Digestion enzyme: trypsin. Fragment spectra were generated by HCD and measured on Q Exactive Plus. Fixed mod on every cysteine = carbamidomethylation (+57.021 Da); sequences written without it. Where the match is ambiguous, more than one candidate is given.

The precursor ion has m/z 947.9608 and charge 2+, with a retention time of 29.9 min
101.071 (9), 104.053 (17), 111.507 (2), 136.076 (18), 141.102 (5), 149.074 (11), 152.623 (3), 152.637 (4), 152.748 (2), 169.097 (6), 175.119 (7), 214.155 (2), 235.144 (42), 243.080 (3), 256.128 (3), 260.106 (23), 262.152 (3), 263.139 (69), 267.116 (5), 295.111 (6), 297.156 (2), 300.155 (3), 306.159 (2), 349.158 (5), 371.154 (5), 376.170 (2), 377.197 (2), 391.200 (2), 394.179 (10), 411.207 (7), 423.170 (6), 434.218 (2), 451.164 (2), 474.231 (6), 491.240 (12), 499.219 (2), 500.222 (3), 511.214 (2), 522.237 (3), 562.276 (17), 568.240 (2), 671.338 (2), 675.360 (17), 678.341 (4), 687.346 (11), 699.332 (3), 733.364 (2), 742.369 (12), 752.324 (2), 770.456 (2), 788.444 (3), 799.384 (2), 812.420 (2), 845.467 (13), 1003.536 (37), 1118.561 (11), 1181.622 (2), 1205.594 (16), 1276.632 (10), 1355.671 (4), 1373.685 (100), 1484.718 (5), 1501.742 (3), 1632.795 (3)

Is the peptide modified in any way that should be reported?
Negative.

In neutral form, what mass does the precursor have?
First m/z − 1.00728, then × 2: 1893.907 Da.

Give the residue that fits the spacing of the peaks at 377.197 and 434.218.
Peak-to-peak difference 57.021; matches glycine (G), residue mass 57.021.

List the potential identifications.
1. VYMQPASDGTGIIAGGAMR - 99%

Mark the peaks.
1373.685 y15+, 263.139 b2+, 235.144 a2+, 1003.536 y11+, 260.106 int(MQ), 136.076 imm(Y), 562.276 y6+, 675.360 y7+, 104.053 imm(M), 1205.594 y13+, 845.467 y9+, 742.369 y16-H2O++, 491.240 y5+, 1118.561 y12+, 687.346 y15++, 1276.632 y14+, 394.179 b3+, 101.071 imm(Q), 175.119 y1+, 423.170 int(YMQ), 295.111 int(YM), 169.097 int(PA), 371.154 int(PASD), 1484.718 y16-NH3+, 141.102 int(PA-CO), 267.116 int(YM-CO), 1355.671 y15-H2O+, 678.341 y15-H2O++, 1501.742 y16+, 788.444 y8+, 1632.795 y17+, 522.237 b4+, 256.128 int(PAS), 434.218 y4+, 306.159 y2+, 376.170 b3-H2O+, 297.156 int(QPA), 377.197 y3+

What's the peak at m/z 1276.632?
The ion at m/z 1276.632 is y14+, corresponding to the last 14 residues (ASDGTGIIAGGAMR), charge 1+.